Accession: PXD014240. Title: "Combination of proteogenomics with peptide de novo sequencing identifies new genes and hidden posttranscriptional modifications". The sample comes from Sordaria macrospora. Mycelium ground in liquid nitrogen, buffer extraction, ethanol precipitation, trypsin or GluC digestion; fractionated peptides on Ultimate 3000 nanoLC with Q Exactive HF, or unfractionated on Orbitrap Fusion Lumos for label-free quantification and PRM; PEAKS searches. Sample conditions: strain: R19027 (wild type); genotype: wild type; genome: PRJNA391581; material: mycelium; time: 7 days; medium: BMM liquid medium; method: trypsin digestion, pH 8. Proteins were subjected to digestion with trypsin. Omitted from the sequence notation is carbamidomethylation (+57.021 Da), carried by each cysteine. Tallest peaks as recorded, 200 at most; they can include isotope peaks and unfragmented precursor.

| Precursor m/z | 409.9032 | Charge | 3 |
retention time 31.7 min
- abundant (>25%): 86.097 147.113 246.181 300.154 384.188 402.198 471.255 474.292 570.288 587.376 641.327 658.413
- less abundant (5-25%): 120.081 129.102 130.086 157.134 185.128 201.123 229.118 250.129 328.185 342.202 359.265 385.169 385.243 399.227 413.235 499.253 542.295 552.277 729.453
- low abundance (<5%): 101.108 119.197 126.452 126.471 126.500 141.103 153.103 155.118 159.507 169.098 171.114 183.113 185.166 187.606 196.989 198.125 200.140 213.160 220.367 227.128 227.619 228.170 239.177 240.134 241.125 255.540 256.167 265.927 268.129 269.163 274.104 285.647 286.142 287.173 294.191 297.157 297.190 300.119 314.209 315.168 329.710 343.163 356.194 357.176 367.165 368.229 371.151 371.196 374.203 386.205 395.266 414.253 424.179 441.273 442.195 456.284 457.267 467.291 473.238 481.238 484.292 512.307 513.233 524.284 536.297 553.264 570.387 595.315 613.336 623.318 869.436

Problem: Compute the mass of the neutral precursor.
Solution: Mass (neutral) 1226.688 Da, computed as (m/z − 1.00728) × 3.

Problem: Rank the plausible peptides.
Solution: KADSPAALDLVK
Certainty: very high, 99%
Close rivals: none in contention

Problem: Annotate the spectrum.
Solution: {"402.20": "b4", "471.26": "a5", "658.41": "y6", "86.10": "Imm-L/I", "474.29": "y4", "570.29": "b6", "384.19": "b4-18", "587.38": "y5", "300.15": "int(ALD)", "641.33": "b7", "147.11": "y1", "246.18": "y2", "229.12": "int(LD)", "729.45": "y7", "359.27": "y3", "342.20": "int(LDL)", "129.10": "y1-18", "157.13": "int(AL-28)", "130.09": "y1-17", "250.13": "b5^2+", "201.12": "int(LD-28)", "499.25": "b5", "185.13": "int(AL)", "385.17": "b4-17", "328.19": "int(DLV)", "552.28": "b6-18", "542.30": "a6", "623.32": "b7-18", "315.17": "b3", "297.16": "b3-18", "374.20": "a4", "185.17": "int(LV-28)", "869.44": "b9", "228.17": "y2-18", "441.27": "int(LDLV)", "213.16": "int(LV)", "456.28": "y4-18", "240.13": "int(PAA)", "241.13": "b5-18^2+", "169.10": "int(PA)", "294.19": "y5^2+", "553.26": "b6-17", "457.27": "y9^2+", "183.11": "b2-17", "200.14": "b2", "101.11": "a1", "141.10": "int(PA-28)", "300.12": "int(DSP)", "274.10": "int(ADS)", "287.17": "a3", "481.24": "b5-18", "329.71": "y6^2+", "285.65": "b6^2+", "256.17": "int(AAL)"}